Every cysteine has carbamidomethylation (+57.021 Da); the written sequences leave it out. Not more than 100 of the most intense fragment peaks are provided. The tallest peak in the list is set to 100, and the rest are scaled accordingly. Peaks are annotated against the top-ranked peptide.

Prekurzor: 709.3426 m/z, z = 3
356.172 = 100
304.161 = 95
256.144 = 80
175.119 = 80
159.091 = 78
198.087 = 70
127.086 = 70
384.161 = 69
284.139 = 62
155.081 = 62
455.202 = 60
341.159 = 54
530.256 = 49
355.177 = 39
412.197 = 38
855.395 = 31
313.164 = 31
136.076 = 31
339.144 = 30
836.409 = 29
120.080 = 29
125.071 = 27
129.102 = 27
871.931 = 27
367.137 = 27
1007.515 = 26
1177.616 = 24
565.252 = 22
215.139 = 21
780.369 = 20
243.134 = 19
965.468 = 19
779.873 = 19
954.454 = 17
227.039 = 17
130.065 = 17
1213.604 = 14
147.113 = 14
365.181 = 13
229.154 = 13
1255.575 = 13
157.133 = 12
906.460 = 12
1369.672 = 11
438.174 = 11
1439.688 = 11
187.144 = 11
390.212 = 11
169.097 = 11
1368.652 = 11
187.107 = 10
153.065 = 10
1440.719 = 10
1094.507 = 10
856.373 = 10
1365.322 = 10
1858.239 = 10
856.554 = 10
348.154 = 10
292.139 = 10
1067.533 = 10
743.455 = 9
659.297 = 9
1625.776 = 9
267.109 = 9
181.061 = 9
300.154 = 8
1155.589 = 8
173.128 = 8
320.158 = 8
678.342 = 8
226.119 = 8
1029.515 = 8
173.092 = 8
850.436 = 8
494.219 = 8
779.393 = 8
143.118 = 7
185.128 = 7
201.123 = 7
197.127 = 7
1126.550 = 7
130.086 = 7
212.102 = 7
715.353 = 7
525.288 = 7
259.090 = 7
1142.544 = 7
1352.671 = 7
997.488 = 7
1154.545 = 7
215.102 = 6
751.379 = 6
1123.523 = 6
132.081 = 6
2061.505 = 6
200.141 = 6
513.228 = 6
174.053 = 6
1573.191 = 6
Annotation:
- 175.119: y1 +R
- 304.161: y2 +E
- 530.256: y4 +PE
- 659.297: y5 +E
- 715.353: y12++
- 779.873: y13++ +E
- 836.409: y14++ +L
- 871.931: y15++ +A
- 198.087: b2 +(+43.01)-GP
- 384.161: b3 +W
- 455.202: b4 +A
- 513.228: y4-NH3
- 855.395: y7-NH3
- 954.454: y8-NH3
- 356.172: a3
- 355.177: int. PWA
- 159.091: imm. W
- 780.369: y13++ isotope
Best match: (+43.01)-GPWALEEESLVGREPEER
Reliability: fairly high, 90%
Calculated mass: 2125.0076 Da; Matched intensity: 39%; Bonds covered: 9 of 17; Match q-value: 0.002; Source protein: Ladinin-1 (LAD1, O00515); Protein positions: 152-169; Neutral mass: 2125.006 Da; Residues the ladder does not order: G1-P2, E7-R13, P15-E16

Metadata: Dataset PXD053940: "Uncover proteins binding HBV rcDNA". The sample under study is from Homo sapiens. Experimental condition: strain: HepG2-NTCP-K7; material: cell extract; time: 5 min; extract: streptavidin bead pull-down, urea elution. Digest: trypsin. Acquisition details: instrument Orbitrap Exploris 480, fragmentation HCD.